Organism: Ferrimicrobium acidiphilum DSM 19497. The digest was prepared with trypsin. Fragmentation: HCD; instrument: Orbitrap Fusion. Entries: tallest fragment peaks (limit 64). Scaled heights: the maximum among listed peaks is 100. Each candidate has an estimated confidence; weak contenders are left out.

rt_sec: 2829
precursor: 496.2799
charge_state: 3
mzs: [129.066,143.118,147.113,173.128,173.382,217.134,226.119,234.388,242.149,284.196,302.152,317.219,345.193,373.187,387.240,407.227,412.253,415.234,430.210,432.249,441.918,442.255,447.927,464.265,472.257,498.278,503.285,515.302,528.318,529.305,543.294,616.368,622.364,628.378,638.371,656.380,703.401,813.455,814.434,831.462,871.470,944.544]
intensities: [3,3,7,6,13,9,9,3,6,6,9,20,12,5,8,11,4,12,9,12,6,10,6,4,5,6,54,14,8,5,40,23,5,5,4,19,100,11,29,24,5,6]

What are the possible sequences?
AGPFGLLQSLADGIK [very strong]

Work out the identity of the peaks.
129.066: b2
147.113: y1
226.119: b3
242.149: internal-LQ
284.196: internal-GLL
302.152: internal-GPF
317.219: y3
345.193: a4
373.187: b4
407.227: y8-H2O 2+
412.253: internal-GLLQ
415.234: internal-PFGL
430.210: b5
432.249: y4
464.265: y9-NH3 2+
503.285: y5
515.302: a6
528.318: internal-PFGLL
543.294: b6
616.368: y6
622.364: y12-H2O 2+
638.371: b7-H2O
656.380: b7
703.401: y7
813.455: y8-H2O
814.434: y8-NH3
831.462: y8
871.470: b9
944.544: y9